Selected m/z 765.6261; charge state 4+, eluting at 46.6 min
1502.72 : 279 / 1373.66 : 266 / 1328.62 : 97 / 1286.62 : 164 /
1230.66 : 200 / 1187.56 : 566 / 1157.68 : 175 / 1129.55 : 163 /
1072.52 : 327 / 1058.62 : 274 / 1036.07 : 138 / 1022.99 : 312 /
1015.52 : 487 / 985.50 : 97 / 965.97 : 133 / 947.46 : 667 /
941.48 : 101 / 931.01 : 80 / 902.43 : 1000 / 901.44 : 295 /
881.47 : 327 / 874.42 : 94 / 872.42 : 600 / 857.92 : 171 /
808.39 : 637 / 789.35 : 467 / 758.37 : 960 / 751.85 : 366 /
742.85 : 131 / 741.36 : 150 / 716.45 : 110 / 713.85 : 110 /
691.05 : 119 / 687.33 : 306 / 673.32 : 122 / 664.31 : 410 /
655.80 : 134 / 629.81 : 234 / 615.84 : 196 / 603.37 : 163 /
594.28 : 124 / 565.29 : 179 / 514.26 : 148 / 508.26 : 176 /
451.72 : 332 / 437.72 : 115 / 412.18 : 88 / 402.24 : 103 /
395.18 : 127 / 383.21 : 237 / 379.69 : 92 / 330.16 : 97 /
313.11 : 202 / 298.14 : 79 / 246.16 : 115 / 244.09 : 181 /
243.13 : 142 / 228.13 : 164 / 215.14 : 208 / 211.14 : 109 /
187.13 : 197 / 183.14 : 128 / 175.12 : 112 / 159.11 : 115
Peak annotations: y1 +R (175.12), y2 +A (246.16), y3 +H (383.21), y4 +M (514.26), y6 +PF (758.37), y6²⁺ (379.69), y7 +N (872.42), y8 +L (985.50), y9 +S (1072.52), y10 +D (1187.56), y10²⁺ (594.28), y11 +V (1286.62), y12 +S (1373.66), y12²⁺ (687.33), y13 +E (1502.72), y13²⁺ (751.85), y14²⁺ +I (808.39), y15²⁺ +V (857.92), y16²⁺ +S (901.44), y17²⁺ +E (965.97), y18²⁺ +N (1022.99), b7 (789.35), b7²⁺ (395.18), b8 +I (902.43), b8²⁺ (451.72), b9 +I (1015.52), b9²⁺ (508.26), b10 +N (1129.55), b10²⁺ (565.29), b11²⁺ +E (629.81), b12²⁺ +S (673.32), y6-NH3 (741.36), y13-H2O²⁺ (742.85), b12-NH3 (1328.62), b12-H2O²⁺ (664.31), b13-H2O²⁺ (713.85), int. EI-CO (215.14), int. IN (228.13), int. EI (243.13), int. NE (244.09), int. SEI (330.16)
Sequence: KGHSYSEIINESVIESVDSLNPFMHAR
ID confidence: almost certain
Molecular formula: C133H207N37O44S
Theoretical neutral mass: 3058.4818 Da
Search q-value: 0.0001
Protein match: Ketol-acid reductoisomerase, chloroplastic (At3g58610, Q05758)
Residues whose order the peaks leave open: K1-E7, P22-F23

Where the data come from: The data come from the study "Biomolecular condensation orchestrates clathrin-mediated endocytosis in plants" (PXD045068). The sample was obtained from Arabidopsis thaliana. Sample conditions: strain: PSB-D; material: cell suspension culture. Peptides were produced with trypsin as the protease. Run on Q Exactive.